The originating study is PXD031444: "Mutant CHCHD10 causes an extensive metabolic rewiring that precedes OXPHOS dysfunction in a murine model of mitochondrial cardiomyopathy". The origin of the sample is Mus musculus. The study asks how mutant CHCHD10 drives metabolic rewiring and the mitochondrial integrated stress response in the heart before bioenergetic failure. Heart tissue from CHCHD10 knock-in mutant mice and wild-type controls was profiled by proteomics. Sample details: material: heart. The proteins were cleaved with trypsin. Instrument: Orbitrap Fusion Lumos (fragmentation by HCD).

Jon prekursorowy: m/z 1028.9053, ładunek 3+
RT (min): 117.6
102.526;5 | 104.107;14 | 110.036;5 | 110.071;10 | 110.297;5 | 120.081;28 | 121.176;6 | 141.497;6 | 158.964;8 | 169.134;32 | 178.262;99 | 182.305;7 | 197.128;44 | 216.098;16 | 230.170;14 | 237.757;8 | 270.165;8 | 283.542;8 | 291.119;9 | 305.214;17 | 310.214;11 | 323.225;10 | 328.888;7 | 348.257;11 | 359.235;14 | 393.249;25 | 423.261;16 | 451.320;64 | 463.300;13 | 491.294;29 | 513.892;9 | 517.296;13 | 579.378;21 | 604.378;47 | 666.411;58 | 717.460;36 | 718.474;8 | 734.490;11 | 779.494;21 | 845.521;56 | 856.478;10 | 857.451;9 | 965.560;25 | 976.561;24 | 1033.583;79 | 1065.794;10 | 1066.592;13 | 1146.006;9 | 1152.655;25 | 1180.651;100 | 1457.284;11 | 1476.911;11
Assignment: [TMTpro]-WILQMGFPVITVNTNTGEISQK[TMTpro] (0.98)
Modified residues: a TMTpro tag on the N-terminus and a TMTpro tag on K22
Chemical formula: C128[13C]14H228N30[15N]4O39S
Precursor mass error: -1.1 ppm
Intensity explained: 65%
Source protein: Aminopeptidase N (Anpep, P97449)
Residues: 543-564
Precursor neutral mass: 3083.694 Da
Residues the ladder does not order: P8-T16, G17-E18
Labelled peaks:
120.081: imm F
169.134: int(PV-CO)
197.128: int(PV)
216.098: int(NT)
305.214: whole tag
310.214: int(PVI)
451.320: y1
463.300: a1
491.294: b1
579.378: y2
604.378: b2
666.411: y3
717.460: b3
779.494: y4
845.521: b4
965.560: y6
976.561: b5
1033.583: b6
1152.655: a7
1180.651: b7